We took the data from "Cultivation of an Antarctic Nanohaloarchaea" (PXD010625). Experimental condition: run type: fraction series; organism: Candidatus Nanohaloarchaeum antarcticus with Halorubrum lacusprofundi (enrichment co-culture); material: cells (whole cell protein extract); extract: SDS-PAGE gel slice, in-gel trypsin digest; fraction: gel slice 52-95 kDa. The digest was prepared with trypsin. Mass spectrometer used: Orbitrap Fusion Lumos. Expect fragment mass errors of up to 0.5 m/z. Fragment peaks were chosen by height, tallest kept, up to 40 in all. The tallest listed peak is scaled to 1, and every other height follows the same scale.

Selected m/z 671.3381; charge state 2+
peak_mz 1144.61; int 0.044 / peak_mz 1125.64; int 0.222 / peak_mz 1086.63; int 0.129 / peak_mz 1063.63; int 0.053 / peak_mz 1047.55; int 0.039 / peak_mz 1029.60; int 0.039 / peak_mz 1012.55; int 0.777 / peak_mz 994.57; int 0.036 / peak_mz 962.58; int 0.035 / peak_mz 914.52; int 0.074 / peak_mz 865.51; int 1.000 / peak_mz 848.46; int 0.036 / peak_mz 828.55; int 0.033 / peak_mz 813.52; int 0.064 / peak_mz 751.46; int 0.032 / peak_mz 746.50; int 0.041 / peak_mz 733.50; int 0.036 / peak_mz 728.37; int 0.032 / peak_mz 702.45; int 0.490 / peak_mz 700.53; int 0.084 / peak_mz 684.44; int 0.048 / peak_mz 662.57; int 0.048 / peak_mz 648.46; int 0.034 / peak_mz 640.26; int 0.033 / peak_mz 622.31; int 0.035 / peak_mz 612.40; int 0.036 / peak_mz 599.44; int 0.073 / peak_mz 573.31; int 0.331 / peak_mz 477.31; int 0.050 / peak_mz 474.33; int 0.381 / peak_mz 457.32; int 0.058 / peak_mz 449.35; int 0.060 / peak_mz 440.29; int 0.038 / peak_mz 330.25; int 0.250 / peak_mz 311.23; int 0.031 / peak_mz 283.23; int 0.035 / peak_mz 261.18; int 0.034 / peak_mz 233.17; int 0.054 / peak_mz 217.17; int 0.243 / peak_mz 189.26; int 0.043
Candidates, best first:
1. SELFYEVPTTR, very high
Modifications: none | Formula: C61H92N14O20 | Mass error: +0.3 ppm | Backbone bonds with an ion: 6 of 10 | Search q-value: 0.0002 | Observed mass: 1340.662 Da | Order not fixed by the main ion series: S1-E2, P8-R11
Peaks accounted for: y4+ = 474.33, y5+ = 573.31, y6+ = 702.45, y7+ = 865.51, y8+ = 1012.55, y9+ = 1125.64, b2+ = 217.17, b3+ = 330.25, b4+ = 477.31, b5+ = 640.26, y4-NH3+ = 457.32, y6-H2O+ = 684.44, y7-NH3+ = 848.46, y8-H2O+ = 994.57, b5-H2O+ = 622.31, b6-H2O+ = 751.46, a2+ = 189.26, a4+ = 449.35, a5+ = 612.40, p-H2O++ = 662.57